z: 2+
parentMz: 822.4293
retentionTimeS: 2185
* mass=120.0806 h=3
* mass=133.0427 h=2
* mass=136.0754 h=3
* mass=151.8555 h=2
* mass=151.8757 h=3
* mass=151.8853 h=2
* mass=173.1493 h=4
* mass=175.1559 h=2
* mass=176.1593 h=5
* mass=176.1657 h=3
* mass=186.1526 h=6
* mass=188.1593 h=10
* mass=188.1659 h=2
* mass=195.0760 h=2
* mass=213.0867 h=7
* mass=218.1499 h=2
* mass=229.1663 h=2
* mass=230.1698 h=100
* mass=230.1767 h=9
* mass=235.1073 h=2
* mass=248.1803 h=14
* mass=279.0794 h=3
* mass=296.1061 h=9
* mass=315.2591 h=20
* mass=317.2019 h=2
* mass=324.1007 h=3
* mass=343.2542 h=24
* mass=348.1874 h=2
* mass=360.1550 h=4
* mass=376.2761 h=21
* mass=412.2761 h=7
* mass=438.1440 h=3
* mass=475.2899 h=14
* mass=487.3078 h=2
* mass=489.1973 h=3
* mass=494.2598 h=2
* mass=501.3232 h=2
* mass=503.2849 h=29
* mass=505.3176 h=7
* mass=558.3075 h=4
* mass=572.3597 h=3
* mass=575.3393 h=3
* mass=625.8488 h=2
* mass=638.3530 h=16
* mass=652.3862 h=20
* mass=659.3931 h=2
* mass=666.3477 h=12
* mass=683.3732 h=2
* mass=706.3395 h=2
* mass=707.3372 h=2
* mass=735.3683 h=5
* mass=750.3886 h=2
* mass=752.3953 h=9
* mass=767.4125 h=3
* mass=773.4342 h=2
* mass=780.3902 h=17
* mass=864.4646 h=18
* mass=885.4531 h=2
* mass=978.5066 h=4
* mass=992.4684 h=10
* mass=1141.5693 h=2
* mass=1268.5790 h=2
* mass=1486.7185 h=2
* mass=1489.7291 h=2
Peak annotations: 376.2761 y1, 505.3176 y2, 652.3862 y3, 767.4125 y4, 864.4646 y5, 978.5066 y6, 1141.5693 y7, 343.2542 b1, 503.2849 b2, 666.3477 b3, 780.3902 b4, 992.4684 b6, 1268.5790 b8, 487.3078 y2-H2O, 750.3886 y4-NH3, 315.2591 a1, 475.2899 a2, 638.3530 a3, 752.3953 a4, 213.0867 PD internal, 296.1061 C[Carbamidomethyl]Y-CO internal, 324.1007 C[Carbamidomethyl]Y internal, 360.1550 PDF internal, 438.1440 C[Carbamidomethyl]YN internal, 489.1973 PDFE internal, 120.0806 immonium F, 133.0427 immonium C(cam), 136.0754 immonium Y, 230.1698 intact tag
First choice: [TMT6plex]-LC[Carbamidomethyl]YNPDFEK[TMT6plex] (prob. 99%)
Modified residues: a TMT 6/10/11-plex tag on the N-terminus, carbamidomethylation on C2 and a TMT 6/10/11-plex tag on K9
Chemical formula: C69[13C]8H116N14[15N]2O21S
Calculated mass: 1642.8431 Da
Precursor error: +0.6 ppm
Bond coverage: 8 of 8
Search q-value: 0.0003
Measured neutral mass: 1642.844 Da
Order not fixed by the main ion series: none

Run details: Sample species: Rattus norvegicus. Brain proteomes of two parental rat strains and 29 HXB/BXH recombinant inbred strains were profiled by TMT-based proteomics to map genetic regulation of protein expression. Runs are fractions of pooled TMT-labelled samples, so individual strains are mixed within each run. Recorded for this sample: material: whole brain. Proteolysis: trypsin. Instrument = Orbitrap Fusion; fragmentation = HCD.